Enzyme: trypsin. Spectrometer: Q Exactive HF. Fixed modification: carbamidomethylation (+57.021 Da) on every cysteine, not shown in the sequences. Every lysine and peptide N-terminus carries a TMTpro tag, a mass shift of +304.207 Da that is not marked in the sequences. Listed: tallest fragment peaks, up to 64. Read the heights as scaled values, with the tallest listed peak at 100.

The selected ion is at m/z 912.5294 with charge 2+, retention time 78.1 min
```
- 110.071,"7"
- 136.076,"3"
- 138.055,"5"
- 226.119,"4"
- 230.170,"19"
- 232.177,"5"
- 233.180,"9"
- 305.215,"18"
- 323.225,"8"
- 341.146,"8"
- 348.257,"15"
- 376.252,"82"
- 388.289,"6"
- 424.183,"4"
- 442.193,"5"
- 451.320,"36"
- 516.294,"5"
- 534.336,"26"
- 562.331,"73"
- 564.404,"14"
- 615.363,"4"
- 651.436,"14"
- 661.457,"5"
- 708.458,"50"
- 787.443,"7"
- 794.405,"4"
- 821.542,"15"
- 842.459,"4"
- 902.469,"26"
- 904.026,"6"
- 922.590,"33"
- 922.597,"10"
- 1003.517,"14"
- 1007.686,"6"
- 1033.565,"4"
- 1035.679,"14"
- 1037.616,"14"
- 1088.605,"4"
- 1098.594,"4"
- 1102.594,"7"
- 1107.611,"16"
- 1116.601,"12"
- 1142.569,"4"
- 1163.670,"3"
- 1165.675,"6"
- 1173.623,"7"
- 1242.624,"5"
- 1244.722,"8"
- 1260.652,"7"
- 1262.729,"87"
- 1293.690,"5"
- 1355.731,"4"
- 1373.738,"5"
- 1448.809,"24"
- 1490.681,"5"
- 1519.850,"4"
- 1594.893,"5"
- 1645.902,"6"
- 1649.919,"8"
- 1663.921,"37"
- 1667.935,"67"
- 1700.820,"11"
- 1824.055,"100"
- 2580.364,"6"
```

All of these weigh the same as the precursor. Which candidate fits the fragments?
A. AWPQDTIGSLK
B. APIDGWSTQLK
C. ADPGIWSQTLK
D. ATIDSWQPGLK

The peptide is AWPQDTIGSLK (A). b and y ion matches: 19 for A, 7 for B, 6 for C and 6 for D.

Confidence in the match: 0.99
What each peak is: {"internal-PQ": 226.119, "intact tag": 305.215, "internal-PQD": 341.146, "a1": 348.257, "b1": 376.252, "internal-PQDT": 442.193, "y1": 451.320, "a2": 534.336, "b2": 562.331, "y2": 564.404, "y3": 651.436, "y4": 708.458, "b4": 787.443, "y5": 821.542, "b5": 902.469, "y6": 922.590, "b6": 1003.517, "y7": 1037.616, "a7": 1088.605, "b7-H2O": 1098.594, "b7": 1116.601, "y8": 1165.675, "b8": 1173.623, "y9-H2O": 1244.722, "b9": 1260.652, "y9": 1262.729, "b10-H2O": 1355.731, "b10": 1373.738, "y10": 1448.809, "p": 1824.055}